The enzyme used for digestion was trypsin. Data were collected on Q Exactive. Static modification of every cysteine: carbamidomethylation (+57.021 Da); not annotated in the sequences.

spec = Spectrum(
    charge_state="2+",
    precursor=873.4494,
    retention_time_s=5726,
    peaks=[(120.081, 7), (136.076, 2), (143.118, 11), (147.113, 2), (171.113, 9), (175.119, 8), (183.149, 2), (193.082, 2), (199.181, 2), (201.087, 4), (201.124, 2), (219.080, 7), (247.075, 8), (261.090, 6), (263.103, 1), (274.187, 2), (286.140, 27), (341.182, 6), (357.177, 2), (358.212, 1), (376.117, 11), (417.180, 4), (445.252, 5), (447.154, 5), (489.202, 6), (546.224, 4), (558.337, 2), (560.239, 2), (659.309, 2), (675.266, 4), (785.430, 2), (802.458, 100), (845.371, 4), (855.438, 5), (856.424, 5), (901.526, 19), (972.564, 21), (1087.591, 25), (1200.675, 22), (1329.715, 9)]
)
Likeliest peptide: AVDMELDAVPFLGNVR, confident
Elemental formula: C77H124N20O24S | Error: +1.4 ppm | Cleavages seen: 12 of 15 | Neutral mass: 1744.884 Da | Order not shown by the fragments: A1-V2, P10-F11, G13-N14
Annotation:
y7	802.458
b3	286.140
y10	1087.591
y11	1200.675
y9	972.564
y8	901.526
a2	143.118
int. DME	376.117
b2	171.113
y12	1329.715
int. DM	247.075
y1	175.119
int. DM-CO	219.080
immonium F	120.081
int. ME	261.090
int. DMEL	489.202
y4	445.252
b5	546.224
b8	845.371
b4	417.180
y7-NH3	785.430
b6	659.309
y5	558.337
y2	274.187
int. PFL	358.212